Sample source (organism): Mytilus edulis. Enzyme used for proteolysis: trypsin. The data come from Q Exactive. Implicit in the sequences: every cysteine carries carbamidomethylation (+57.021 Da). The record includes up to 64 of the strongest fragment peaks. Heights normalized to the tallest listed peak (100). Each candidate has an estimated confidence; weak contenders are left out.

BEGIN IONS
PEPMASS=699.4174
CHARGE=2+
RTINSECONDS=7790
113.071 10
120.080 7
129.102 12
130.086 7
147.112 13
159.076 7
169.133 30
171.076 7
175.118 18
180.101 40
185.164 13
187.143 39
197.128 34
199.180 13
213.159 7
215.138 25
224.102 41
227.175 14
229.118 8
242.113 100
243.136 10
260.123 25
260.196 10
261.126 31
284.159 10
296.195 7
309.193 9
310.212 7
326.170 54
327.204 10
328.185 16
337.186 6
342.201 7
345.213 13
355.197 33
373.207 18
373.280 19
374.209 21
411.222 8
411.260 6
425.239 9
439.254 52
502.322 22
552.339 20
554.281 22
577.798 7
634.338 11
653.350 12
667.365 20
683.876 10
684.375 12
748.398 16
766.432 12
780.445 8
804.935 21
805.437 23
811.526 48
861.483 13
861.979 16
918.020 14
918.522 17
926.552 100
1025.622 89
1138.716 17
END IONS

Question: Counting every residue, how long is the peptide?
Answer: 13 residues.

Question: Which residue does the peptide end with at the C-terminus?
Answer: Residue: lysine (K).

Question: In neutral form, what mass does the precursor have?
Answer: 1396.820 Da, found by subtracting 1.00728 from the m/z and multiplying the difference by 2.

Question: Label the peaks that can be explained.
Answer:
y1 147.112
y2 260.196
y3 373.280
y4 502.322
y7 811.526
y8 926.552
y9 1025.622
b2 159.076
b3 260.123
b4 373.207
y1-H2O 129.102
y1-NH3 130.086
b3-H2O 242.113
b4-H2O 355.197
a4 345.213
int(LPV) 310.212
int(DLP) 326.170
int(LVD) 328.185
int(VEL) 342.201
int(VDLP) 425.239
int(LPVE) 439.254
int(PVELL) 552.339

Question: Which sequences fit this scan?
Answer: ASTLVDLPVELLK
Confidence: confident
Close rivals: nothing close

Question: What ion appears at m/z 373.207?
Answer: At m/z 373.207 the ion is b4, which denotes the first 4 residues (ASTL), charge 1+.

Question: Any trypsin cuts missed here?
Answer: Zero missed sites.

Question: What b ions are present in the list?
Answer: b2, b3 and b4.

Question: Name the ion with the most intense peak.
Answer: What appears at m/z 926.552 is y8, namely the last 8 residues (DLPVELLK), charge 1+.